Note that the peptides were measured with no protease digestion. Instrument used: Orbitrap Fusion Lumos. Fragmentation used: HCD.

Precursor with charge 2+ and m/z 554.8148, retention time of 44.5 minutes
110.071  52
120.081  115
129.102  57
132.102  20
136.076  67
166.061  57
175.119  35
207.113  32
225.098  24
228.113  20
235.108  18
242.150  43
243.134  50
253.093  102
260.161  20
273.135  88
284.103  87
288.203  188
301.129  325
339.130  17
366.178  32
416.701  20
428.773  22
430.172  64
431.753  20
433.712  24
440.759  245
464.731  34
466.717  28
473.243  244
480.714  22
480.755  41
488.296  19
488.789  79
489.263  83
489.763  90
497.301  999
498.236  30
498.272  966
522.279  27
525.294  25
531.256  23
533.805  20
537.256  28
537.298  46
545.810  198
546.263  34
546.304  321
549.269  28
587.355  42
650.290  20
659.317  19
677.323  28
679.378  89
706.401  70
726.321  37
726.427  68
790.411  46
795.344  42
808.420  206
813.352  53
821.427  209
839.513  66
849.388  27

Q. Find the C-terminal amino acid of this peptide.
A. The residue is leucine or isoleucine (L/I).

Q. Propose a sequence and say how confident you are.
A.
1. DHIRALDRL (confident)

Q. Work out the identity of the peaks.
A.
imm(H)	110.07
y1	132.10
a2	225.10
b2	253.09
y2	288.20
b3	366.18
y7^2	428.77
b8-17^2	480.76
y8-18^2	488.30
y8-17^2	488.79
b8^2	489.26
b8^2+i	489.76
y8^2	497.30
b4	522.28
prec-18^2	545.81
prec-17^2	546.30
y5	587.36
b6	706.40
y6-17	726.43
b7	821.43
y7-17	839.51
Probably mixed in: YHEGKSFQL, 2+, precursor 554.77. Ions: y2 260.16, b2 301.13, b3 430.17, y6 679.38, y7 808.42, b7 849.39